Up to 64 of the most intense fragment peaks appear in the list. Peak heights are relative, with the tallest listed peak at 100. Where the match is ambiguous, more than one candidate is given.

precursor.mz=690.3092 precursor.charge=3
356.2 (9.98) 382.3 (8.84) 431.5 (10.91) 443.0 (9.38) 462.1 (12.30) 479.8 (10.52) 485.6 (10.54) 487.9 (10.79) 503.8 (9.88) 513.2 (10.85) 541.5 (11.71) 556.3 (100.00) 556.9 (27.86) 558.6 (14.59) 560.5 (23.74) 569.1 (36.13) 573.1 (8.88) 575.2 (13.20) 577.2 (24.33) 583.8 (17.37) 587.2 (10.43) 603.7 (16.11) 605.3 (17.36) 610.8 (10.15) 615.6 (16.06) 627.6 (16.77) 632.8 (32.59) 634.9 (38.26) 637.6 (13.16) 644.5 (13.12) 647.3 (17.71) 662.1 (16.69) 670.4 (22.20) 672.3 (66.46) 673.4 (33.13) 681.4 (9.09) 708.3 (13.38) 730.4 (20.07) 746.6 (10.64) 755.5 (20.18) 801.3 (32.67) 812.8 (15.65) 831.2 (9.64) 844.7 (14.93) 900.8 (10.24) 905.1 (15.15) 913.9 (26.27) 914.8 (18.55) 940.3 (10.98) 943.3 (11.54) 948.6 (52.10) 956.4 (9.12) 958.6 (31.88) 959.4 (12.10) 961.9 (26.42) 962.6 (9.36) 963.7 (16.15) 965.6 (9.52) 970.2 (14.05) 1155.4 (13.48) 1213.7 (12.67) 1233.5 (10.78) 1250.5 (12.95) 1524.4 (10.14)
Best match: NQMWLDGIYM(+15.99)ADSFYAK
Assignment confidence: confident, 99%
Modifications: oxidation on M10
Formula: C94H133N21O28S2
Theoretical neutral mass: 2067.9070 Da
Explained intensity: 37%
Backbone bonds with an ion: 8 of 16
Neutral mass: 2067.906 Da
Peak annotations:
b(3)-H2O: 356.2
b(8)++: 479.8
y(9)++: 556.3
b(4): 560.5
y(5): 615.6
b(10)++: 634.9
b(11)++: 670.4
y(6): 730.4
y(13)++: 755.5
y(7): 801.3
y(15)++: 913.9
y(8): 948.6
b(8): 958.6
b(8) iso1: 959.4
b(16)++: 961.9

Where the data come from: The origin of the sample is Verticillium longisporum. Conditions of this sample: strain: Vl43; material: culture supernatant (exoproteome); medium: simulated xylem medium; time: 4 days in test medium after 4 days pre-culture. Enzyme used for proteolysis: trypsin. Instrument used: LTQ Orbitrap Velos. Fragmentation used: CID. Fragment tolerance: 0.5 m/z.